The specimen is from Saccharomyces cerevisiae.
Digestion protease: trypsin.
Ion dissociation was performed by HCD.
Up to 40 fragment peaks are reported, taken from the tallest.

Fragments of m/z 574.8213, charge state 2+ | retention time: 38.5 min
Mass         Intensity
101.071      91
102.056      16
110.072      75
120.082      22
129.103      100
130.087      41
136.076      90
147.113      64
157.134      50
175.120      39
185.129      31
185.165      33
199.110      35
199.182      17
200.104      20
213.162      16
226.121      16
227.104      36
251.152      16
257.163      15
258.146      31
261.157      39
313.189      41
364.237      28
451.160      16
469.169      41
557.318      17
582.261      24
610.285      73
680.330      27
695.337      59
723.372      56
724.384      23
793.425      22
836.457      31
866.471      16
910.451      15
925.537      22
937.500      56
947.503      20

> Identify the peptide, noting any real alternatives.
1. LAQLLGYENK: 0.99

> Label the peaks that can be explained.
{"129.103": "y1-H2O+", "101.071": "imm. Q", "136.076": "imm. Y", "610.285": "y5+", "147.113": "y1+", "723.372": "y6+", "157.134": "a2+", "313.189": "b3+", "130.087": "y1-NH3+", "261.157": "y2+", "836.457": "y7+", "185.129": "b2+", "102.056": "imm. E"}

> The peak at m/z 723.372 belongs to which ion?
The peak at m/z 723.372 is y6+: the last 6 residues (LGYENK), charge 1+.

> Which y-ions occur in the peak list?
y1, y2, y5, y6 and y7.